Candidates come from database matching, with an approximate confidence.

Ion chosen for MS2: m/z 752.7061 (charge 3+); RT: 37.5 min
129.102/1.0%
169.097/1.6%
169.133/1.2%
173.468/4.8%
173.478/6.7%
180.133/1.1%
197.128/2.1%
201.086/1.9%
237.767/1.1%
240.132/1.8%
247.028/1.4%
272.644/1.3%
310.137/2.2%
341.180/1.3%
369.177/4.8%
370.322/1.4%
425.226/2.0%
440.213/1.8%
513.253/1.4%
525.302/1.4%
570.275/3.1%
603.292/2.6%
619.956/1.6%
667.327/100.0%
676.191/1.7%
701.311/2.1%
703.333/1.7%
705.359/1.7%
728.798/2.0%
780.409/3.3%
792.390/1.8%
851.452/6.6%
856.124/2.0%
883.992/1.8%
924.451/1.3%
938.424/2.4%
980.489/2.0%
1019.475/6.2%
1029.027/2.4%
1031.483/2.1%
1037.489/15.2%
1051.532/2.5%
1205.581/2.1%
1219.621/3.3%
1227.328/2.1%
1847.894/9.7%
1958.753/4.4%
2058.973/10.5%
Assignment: VPPDPAQSGSTPAAEALPGGGRHS, secure, 99%
Molecular formula: C95H150N30O34
Monoisotopic mass: 2255.0931 Da
Mass error: +1.5 ppm
Cleavages seen: 12 of 23
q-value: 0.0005
Organism: Homo sapiens
Measured neutral mass: 2255.096 Da
Order not shown by the fragments: V1-P2, P3-D4, P5-Q7, G9-T11, P12-A13, G20-S24
Annotation: y5+ (513.25), y6+ (570.28), y7+ (667.33), y8+ (780.41), y9+ (851.45), y10+ (980.49), y11+ (1051.53), y13+ (1219.62), y20+ (1847.89), y20++ (924.45), b2+ (197.13), b7+ (705.36), b8+ (792.39), b11+ (1037.49), b13+ (1205.58), b11-H2O+ (1019.48), a2+ (169.13), int. PA (169.10), int. AE (201.09), int. PAA (240.13), int. PPD (310.14), int. TPAA (341.18), int. PAAE (369.18), int. PGGGR (425.23), int. PAAEA (440.21)

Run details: The sample material stems from Homo sapiens. Sample details: material: B lymphoblastoid cells (EBV-transformed), HLA-DQ8 immunopurified peptides; extract: anti-HLA-DQ immunoaffinity, acid elution. Take into account that no protease digestion was applied to these peptides. Source instrument: Orbitrap Fusion.